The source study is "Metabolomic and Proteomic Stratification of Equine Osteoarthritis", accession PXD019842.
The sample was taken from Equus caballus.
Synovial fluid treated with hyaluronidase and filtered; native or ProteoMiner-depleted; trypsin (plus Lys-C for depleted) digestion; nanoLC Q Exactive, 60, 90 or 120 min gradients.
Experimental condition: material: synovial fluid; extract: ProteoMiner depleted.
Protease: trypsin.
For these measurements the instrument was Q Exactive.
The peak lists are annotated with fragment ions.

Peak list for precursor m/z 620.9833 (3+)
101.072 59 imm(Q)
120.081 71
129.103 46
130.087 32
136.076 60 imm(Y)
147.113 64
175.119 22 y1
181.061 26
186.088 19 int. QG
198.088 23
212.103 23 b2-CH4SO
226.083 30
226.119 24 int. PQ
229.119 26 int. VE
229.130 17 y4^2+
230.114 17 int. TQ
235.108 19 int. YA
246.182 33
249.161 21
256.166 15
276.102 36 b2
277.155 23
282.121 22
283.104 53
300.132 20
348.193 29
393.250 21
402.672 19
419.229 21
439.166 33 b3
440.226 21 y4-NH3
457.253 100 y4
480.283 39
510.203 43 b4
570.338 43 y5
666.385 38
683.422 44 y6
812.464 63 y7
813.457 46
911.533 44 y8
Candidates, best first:
1) M(ox)QYAPNTQVEILPQGR (prob. 0.99)
Chemical formula: C80H129N23O26S; Theoretical neutral mass: 1859.9200 Da; Matched intensity: 51%; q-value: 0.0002; Neutral mass: 1859.928 Da
Likely also present: QNGQFSVSFVK, charge 2, m/z 620.82; its peaks: 147.113 y1, 246.182 y2, 300.132 b3, 393.250 y3, 480.283 y4, 666.385 y6, 813.457 y7